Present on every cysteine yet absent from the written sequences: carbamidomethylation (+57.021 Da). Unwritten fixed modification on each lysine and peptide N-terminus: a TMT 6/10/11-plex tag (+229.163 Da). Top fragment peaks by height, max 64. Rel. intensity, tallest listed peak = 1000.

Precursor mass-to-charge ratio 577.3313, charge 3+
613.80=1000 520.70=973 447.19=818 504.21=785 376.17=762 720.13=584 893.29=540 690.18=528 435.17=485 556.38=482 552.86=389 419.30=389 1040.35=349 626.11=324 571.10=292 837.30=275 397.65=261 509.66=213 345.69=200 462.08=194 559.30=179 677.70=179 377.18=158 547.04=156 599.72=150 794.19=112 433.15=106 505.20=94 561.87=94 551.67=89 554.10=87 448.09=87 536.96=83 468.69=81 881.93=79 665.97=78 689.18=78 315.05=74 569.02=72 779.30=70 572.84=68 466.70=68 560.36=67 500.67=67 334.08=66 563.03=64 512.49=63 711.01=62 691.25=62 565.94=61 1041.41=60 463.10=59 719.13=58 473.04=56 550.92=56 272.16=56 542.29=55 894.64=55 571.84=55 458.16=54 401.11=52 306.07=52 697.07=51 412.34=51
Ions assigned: y1+ +K = 376.17; y3+ +WQ = 690.18; y3++ = 345.69; y4+ +F = 837.30; y4++ = 419.30; y5++ +V = 468.69; y7++ +PA = 552.86; b2+ +GN = 401.11; b4+ +PQ = 626.11; b6+ +PA = 794.19; b6++ = 397.65; b7+ +V = 893.29; b7++ = 447.19; b8+ +F = 1040.35; b8++ = 520.70; b9++ +W = 613.80; b10++ +Q = 677.70; y2+ or y6++ = 504.21; p-H2O+++ = 571.10; y1+ isotope = 377.18; y3+ isotope = 691.25; b8+ isotope = 1041.41
Candidate peptides:
* GNPQPAVFWQK, probability 99%
Elemental formula: C76[13C]8H126N18[15N]2O19 | Explained intensity: 64% | Bond coverage: 7 of 10 | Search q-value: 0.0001

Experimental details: Derived from Mus musculus. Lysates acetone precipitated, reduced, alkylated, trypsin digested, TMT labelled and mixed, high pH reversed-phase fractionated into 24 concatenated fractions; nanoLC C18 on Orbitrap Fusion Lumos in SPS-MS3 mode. Protease: trypsin. Tandem mass spectra were obtained by CID. Fragment tolerance: 0.5 m/z.